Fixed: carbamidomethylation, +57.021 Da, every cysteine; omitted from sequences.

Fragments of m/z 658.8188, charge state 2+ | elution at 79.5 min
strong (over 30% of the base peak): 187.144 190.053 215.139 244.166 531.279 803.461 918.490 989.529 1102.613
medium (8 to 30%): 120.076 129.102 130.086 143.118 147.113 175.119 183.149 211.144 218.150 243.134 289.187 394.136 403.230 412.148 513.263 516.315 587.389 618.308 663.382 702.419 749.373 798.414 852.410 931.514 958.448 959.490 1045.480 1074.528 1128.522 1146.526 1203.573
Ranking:
* AVTSCSLEFFR (90%)
PTMs: only the fixed ones
Precursor error: -0.0 ppm
Intensity explained: 15%
Cleavages seen: 5 of 10
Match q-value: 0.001
Protein: NADH dehydrogenase [ubiquinone] 1 alpha subcomplex subunit 8 (g.10847, A0A1B6GIG8)
Location: 64-74
Measured neutral mass: 1315.623 Da
Peak identities: a2 (143.118) | y1 (175.119) | a3 (244.166) | y6 (798.414) | y7 (958.448) | y8 (1045.480) | y9-H2O (1128.522) | y9 (1146.526)
Apparently also in the isolation window: TILADTDVTVLR, 2+, precursor 658.88. Ions: b2 (215.139) | y5 (587.389) | y6 (702.419) | y7 (803.461) | y8 (918.490) | y9 (989.529) | y10 (1102.613)

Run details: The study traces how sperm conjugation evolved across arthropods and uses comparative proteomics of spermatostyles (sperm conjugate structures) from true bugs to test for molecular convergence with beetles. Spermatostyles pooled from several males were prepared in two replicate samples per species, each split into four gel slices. Recorded for this sample: organism: Cuerna striata; material: spermatostyles (pooled from several males); extract: SDS-PAGE gel slice, in-gel tryptic digest; fraction: gel slice 4. Protease: trypsin. Acquired on Orbitrap Fusion Lumos.